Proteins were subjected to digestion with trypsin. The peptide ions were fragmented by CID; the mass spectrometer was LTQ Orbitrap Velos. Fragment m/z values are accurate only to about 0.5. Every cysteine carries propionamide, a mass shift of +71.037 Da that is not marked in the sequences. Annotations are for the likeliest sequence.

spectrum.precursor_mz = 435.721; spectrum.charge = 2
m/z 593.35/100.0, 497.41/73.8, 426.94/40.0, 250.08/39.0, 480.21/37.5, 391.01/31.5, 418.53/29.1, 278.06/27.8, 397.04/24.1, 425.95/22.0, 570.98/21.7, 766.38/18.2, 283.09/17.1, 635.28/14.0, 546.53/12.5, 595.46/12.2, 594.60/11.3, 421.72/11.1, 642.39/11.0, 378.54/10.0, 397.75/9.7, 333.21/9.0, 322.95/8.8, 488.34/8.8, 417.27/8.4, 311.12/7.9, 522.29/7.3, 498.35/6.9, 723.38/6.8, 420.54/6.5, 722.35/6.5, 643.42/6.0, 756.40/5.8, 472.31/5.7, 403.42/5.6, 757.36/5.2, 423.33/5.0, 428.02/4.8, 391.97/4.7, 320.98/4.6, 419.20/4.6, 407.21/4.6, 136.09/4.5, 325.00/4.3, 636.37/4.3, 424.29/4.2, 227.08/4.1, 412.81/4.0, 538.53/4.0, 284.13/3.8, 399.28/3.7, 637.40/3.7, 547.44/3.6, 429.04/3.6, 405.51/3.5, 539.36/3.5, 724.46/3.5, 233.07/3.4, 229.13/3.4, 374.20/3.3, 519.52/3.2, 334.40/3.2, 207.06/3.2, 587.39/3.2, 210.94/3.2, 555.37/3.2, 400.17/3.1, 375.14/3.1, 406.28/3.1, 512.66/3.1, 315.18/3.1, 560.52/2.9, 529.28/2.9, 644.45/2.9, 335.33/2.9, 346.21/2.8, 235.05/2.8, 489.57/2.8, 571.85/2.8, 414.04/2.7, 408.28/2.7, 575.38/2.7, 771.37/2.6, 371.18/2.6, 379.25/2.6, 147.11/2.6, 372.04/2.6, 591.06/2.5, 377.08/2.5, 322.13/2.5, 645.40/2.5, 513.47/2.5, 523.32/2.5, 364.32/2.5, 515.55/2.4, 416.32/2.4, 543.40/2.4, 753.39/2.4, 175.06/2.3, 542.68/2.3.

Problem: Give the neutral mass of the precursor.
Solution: (m/z − 1.00728) × 2 = 869.427 Da.

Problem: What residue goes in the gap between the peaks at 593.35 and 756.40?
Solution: That is a gap of 163.05, so it matches tyrosine (Y) (residue mass 163.06).

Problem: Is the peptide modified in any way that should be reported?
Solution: No, none.

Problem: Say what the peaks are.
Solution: 147.11 (y1+ +K), 333.21 (y3+ +GE), 480.21 (y4+ +F), 593.35 (y5+ +I), 756.40 (y6+ +Y), 278.06 (b2+ +NY), 391.01 (b3+ +I), 315.18 (y3-H2O+), 374.20 (b3-NH3+), 250.08 (a2+), 426.94 (parent-H2O++), 136.09 (imm. Y), 391.97 (b3+ isotope)

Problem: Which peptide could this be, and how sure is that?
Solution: NYIFGEK (confident)

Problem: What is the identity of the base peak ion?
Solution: The peak at m/z 593.35 comes from y5+, that is, the last 5 residues (IFGEK), charge 1+.

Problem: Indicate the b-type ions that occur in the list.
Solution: b2 and b3.